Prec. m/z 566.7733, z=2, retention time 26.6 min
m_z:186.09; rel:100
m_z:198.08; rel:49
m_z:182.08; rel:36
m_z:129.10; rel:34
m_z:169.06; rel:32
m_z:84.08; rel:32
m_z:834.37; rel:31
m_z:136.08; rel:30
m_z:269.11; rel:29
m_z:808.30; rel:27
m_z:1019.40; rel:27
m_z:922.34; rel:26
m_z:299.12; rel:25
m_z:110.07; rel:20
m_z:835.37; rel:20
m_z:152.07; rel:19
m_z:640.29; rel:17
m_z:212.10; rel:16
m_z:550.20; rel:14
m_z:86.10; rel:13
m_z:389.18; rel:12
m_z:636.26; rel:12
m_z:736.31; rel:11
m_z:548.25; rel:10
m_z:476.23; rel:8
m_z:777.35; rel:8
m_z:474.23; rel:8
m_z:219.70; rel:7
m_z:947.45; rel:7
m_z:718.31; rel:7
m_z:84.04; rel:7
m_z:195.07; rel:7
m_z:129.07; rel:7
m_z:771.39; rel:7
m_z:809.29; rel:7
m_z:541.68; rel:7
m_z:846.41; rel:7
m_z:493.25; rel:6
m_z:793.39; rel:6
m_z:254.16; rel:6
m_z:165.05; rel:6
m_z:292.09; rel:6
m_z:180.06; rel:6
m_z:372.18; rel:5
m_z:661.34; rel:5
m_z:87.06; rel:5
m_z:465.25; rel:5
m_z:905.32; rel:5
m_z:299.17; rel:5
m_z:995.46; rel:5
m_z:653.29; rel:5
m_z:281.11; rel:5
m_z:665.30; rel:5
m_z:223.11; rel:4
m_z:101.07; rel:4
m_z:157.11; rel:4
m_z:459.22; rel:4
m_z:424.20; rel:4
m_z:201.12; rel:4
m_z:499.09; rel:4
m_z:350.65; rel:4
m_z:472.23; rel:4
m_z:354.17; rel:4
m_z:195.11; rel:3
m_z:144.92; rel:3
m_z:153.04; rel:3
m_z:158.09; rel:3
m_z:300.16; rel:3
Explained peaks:
| m/z | ion |
|---|---|
| 182.08 | y1 +Y |
| 269.11 | y2 +S |
| 640.29 | y6 |
| 777.35 | y7 +H |
| 389.18 | y7++ |
| 834.37 | y8 +G |
| 947.45 | y9 +L |
| 474.23 | y9++ |
| 186.09 | b2 +GQ |
| 299.17 | b3 +L |
| 493.25 | b5 +GH |
| 665.30 | b7 +GD |
| 793.39 | b8 +K |
| 476.23 | b10++ +AS |
| 169.06 | b2-NH3 |
| 846.41 | b9-H2O |
| 424.20 | b9-NH3++ |
| 158.09 | a2 |
| 465.25 | a5 |
| 84.04 | Imm-Q-NH3 |
| 84.08 | Imm-K-NH3 |
| 86.10 | Imm-L/I |
| 101.07 | Imm-Q |
| 110.07 | Imm-H |
| 136.08 | Imm-Y |
Assignment: GQLGHGDKASY
Match confidence: confident, 99%
Mods: none
Molecular formula: C48H73N15O17
Bond coverage: 8 of 10
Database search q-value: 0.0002
Source protein: Serine/threonine-protein kinase Nek9 (NEK9, Q8TD19)
Location: 404-414
Protein's organism: Homo sapiens
Neutral mass: 1131.532 Da

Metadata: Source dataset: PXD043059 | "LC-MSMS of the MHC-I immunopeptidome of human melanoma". The specimen is from Homo sapiens. Sample conditions: extract: MHC class I immunoprecipitated peptides. These peptides were analyzed without prior protease digestion. Mass spectrometer: orbitrap.